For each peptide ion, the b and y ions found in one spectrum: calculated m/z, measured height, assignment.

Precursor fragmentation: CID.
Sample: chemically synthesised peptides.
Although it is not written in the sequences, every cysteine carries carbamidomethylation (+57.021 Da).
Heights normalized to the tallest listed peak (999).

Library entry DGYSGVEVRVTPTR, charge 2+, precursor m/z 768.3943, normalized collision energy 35
373.22 20 y3
414.76 70 y7 2+
474.27 20 y4
557.32 10 y10 2+
573.34 20 y5
682.37 20 y12 2+
710.88 999 y13 2+
828.51 20 y7
1163.57 20 b11
1361.67 20 b13

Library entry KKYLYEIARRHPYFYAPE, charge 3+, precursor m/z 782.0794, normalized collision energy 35
245.11 95 y2
696.41 24 b5
729.92 48 b11 2+
760.39 71 y12 2+
825.45 48 b6
859.98 24 b13 2+
906.45 119 y14 2+
962.99 166 y15 2+
1015.04 166 b15 2+
1044.52 999 y16 2+
1108.57 856 y17 2+

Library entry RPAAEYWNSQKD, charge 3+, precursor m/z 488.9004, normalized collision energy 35
254.16 65 b2
262.14 174 y2
263.14 87 b5 2+
296.14 109 y5 2+
344.67 217 b6 2+
389.18 261 y6 2+
390.20 130 y3
396.24 109 b4
437.71 999 b7 2+
470.71 195 y7 2+
477.23 956 y4
494.74 152 b8 2+
525.28 348 b5
538.25 174 b9 2+
570.75 43 y9 2+
591.27 500 y5
602.28 369 b10 2+
606.27 43 y10 2+
654.80 109 y11 2+
666.33 760 b11 2+
688.34 500 b6
777.35 152 y6
874.42 87 b7
940.42 22 y7

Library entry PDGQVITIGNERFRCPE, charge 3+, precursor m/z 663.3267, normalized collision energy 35
213.09 30 b2
245.11 20 y2
270.11 30 b3
398.17 60 b4
432.71 20 y6 2+
497.24 60 b5
554.25 30 y8 2+
582.76 60 y9 2+
610.32 40 b6
639.31 50 y10 2+
640.83 20 b12 2+
689.83 190 y11 2+
708.31 10 y5
746.37 999 y12 2+
792.42 20 b14 2+
795.91 649 y13 2+
824.45 20 b8
859.94 90 y14 2+
864.41 50 y6
872.43 180 b15 2+
881.47 30 b9
888.45 729 y15 2+
920.96 40 b16 2+
945.96 420 y16 2+

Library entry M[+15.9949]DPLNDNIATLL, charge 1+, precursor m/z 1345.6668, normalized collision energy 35
587.25 20 b5
702.28 50 b6
816.32 50 b7
873.47 20 y8
929.40 390 b8
1000.44 260 b9
1083.60 360 y10
1101.49 270 b10
1198.63 20 y11
1214.57 999 b11

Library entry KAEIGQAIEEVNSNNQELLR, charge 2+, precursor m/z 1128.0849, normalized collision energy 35
329.18 10 b3
401.29 80 y3
442.27 60 b4
499.29 70 b5
530.33 60 y4
627.35 100 b6
658.39 90 y5
698.38 170 b7
722.85 10 y12 2+
772.43 140 y6
811.47 290 b8
886.47 190 y7
927.95 10 b17 2+
940.51 260 b9
964.00 30 y17 2+
973.51 390 y8
1028.52 20 y18 2+
1041.03 20 b19 2+
1064.04 120 y19 2+
1069.55 280 b10
1087.55 999 y9
1168.62 370 b11
1186.62 549 y10
1282.66 160 b12
1315.66 639 y11
1369.70 80 b13
1444.70 979 y12
1483.74 60 b14
1557.79 529 y13
1597.78 50 b15
1628.82 390 y14
1725.84 30 b16
1756.88 80 y15
1813.90 350 y16
1854.88 50 b17
1926.99 110 y17
1967.97 30 b18

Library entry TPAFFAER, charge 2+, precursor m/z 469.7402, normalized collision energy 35
175.12 60 y1
199.11 160 b2
270.14 170 b3
304.16 40 y2
335.17 10 y5 2+
370.69 40 y6 2+
375.20 190 y3
417.21 140 b4
419.22 999 y7 2+
522.27 589 y4
564.28 40 b5
635.32 10 b6
669.34 440 y5
740.37 470 y6
764.36 30 b7
837.43 40 y7

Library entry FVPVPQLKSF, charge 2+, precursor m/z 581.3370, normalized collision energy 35
247.14 60 b2
253.12 10 y2
344.20 10 b3
360.21 50 y6 2+
381.21 10 y3
443.27 40 b4
458.27 999 y8 2+
494.30 10 y4
498.80 20 b9 2+
507.80 90 y9 2+
540.32 40 b5
719.41 230 y6
781.46 10 b7
909.56 20 b8
915.53 300 y8
1014.60 110 y9

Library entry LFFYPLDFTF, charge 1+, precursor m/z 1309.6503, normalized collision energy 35
408.23 30 b3
529.23 10 y4
571.29 40 b4
668.34 40 b5
739.37 999 y6
781.43 130 b6
896.46 180 b7
902.43 370 y7
1043.52 450 b8
1049.50 120 y8
1144.57 639 b9
1196.57 50 y9